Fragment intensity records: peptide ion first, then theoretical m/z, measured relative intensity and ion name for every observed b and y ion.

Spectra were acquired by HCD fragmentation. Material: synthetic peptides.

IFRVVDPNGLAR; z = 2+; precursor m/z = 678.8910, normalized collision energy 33
175.119   12 <y1>; 261.160   3 <b2>; 416.262   10 <y4>; 417.261   8 <b3>; 499.775   1 <b9^2>; 516.329   2 <b4>;
548.815   1 <y10^2>; 615.398   3 <b5>; 622.349   1 <y11^2>; 627.357   100 <y6>; 730.425   98 <b6>; 742.384   3 <y7>;
841.453   3 <y8>; 940.521   4 <y9>; 941.520   3 <b8>; 998.542   2 <b9>; 1111.626   1 <b10>; 1182.663   2 <b11>

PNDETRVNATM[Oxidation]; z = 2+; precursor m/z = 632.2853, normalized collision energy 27
166.053   100 <y1>; 212.103   53 <b2>; 267.101   68 <y2>; 327.130   27 <b3>; 338.138   17 <y3>; 452.181   10 <y4>;
456.173   16 <b4>; 463.720   10 <b8^2>; 499.239   22 <b9^2>; 549.762   32 <b10^2>; 583.759   58 <y10^2>; 707.350   10 <y6>;
713.321   10 <b6>; 808.398   29 <y7>; 812.390   20 <b7>; 926.433   27 <b8>; 937.441   25 <y8>; 997.470   45 <b9>;
1052.468   63 <y9>; 1098.517   42 <b10>; 1166.511   60 <y10>

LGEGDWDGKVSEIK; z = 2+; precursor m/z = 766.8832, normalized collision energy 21
147.113   28 <y1>; 171.113   7 <b2>; 260.197   91 <y2>; 472.204   47 <b5>; 476.271   35 <y4>; 575.340   9 <y5>;
617.309   72 <y11^2>; 637.288   12 <b12^2>; 681.830   62 <y12^2>; 693.830   14 <b13^2>; 710.341   61 <y13^2>; 760.456   53 <y7>;
773.310   50 <b7>; 875.483   36 <y8>; 958.427   12 <b9>; 1057.495   28 <b10>; 1061.563   70 <y9>; 1273.570   100 <b12>;
1386.654   36 <b13>